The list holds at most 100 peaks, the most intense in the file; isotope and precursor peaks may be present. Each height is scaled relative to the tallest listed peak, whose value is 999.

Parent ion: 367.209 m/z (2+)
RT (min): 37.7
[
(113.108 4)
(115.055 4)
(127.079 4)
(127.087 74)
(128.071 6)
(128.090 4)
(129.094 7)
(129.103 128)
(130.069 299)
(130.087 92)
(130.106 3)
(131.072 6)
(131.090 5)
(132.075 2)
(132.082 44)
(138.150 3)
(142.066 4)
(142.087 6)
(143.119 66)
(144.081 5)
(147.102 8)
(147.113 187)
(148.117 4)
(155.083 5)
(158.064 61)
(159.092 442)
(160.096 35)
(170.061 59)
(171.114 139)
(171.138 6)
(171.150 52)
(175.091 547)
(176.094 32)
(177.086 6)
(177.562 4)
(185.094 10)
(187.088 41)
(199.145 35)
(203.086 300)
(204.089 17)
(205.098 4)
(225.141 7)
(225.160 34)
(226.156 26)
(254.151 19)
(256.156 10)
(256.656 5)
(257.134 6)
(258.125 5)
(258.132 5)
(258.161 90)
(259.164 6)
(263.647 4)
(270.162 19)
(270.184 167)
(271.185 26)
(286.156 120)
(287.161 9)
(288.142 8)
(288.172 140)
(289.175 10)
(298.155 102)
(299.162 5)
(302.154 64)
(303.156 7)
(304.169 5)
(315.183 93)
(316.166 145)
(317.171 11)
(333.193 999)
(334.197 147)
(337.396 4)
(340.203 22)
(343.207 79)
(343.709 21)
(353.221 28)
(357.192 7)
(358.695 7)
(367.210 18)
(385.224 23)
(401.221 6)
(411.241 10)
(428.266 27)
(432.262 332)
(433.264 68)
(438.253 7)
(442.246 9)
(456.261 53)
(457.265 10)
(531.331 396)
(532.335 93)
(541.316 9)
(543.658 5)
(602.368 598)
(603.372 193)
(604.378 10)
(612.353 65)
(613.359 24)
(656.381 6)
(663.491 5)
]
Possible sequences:
* MAVVWK 99%
Elemental formula: C35H56N8O7S
Theoretical neutral mass: 732.3993 Da
Measured neutral mass: 732.403 Da
Residues the ladder does not order: none
Fragment matches:
ion	m/z
y1	147.113
y2	333.193
y3	432.262
y4	531.331
y5	602.368
b2	203.086
b3	302.154
b4	401.221
y1-H2O	129.103
y1-NH3	130.087
y2-H2O	315.183
y2-NH3	316.166
a2	175.091
prec-NH3(2+)	358.695
prec(2+)	367.210
int AV-CO	143.119
int AV	171.114
int VV-CO	171.150
int VV	199.145
int VW-CO	258.161
int AVV	270.184
int VW	286.156
int VVW	385.224
int AVVW	456.261
immonium W	159.092
y1-H2O 13C	130.106
y1-NH3 13C	131.090
y1 13C	148.117
immonium W 13C	160.096
a2 13C	176.094
b2 13C	204.089
int VW-CO 13C	259.164
int AVV 13C	271.185
int VW 13C	287.161
b3 13C	303.156
y2-NH3 13C	317.171
y2 13C	334.197
y3 13C	433.264
int AVVW 13C	457.265
y4 13C	532.335
y5 13C	603.372
y5 13C2	604.378

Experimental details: Taxonomy: Homo sapiens. The method of fragmentation was HCD.